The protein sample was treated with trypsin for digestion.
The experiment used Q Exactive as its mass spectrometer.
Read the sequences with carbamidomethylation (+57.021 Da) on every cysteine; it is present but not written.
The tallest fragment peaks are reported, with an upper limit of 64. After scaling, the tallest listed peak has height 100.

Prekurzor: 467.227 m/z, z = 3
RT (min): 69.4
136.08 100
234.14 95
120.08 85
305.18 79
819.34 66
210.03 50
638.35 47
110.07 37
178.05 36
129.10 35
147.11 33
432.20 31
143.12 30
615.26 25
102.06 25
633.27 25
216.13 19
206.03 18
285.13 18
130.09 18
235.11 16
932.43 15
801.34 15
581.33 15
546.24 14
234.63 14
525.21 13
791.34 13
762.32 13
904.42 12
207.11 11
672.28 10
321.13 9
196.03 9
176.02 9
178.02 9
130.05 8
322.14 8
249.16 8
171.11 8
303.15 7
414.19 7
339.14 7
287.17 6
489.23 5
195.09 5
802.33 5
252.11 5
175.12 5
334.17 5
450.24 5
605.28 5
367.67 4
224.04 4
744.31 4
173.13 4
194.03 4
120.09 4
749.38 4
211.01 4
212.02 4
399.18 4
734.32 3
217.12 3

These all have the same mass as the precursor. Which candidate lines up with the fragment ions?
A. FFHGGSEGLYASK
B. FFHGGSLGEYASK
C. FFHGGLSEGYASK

FFHGGSEGLYASK, labeled A. Count of matched b and y ions: 13 for A, 9 for B and 8 for C.

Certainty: firm, 99%
Matched peaks:
* 136.08 = Y immonium
* 234.14 = y2
* 120.08 = F immonium
* 305.18 = y3
* 819.34 = b8
* 638.35 = y6
* 110.07 = H immonium
* 129.10 = y1-H2O
* 147.11 = y1
* 432.20 = b3
* 143.12 = internal GL-CO
* 615.26 = b6-H2O
* 102.06 = E immonium
* 633.27 = b6
* 216.13 = y2-H2O
* 285.13 = internal FH
* 130.09 = y1-NH3
* 235.11 = internal YA
* 932.43 = b9
* 801.34 = b8-H2O
* 581.33 = y5
* 546.24 = b5
* 234.63 = y4++
* 791.34 = a8
* 762.32 = b7
* 904.42 = a9
* 207.11 = internal YA-CO
* 322.14 = internal YAS
* 171.11 = internal GL
* 414.19 = b3-H2O
* 339.14 = internal HGGS
* 287.17 = y3-H2O
* 489.23 = b4
* 195.09 = internal HG
* 252.11 = internal HGG
* 334.17 = internal GLY
* 450.24 = y4-H2O
* 605.28 = a6
* 744.31 = b7-H2O
* 749.38 = y7-H2O
* 399.18 = internal FHGG
* 217.12 = y2-NH3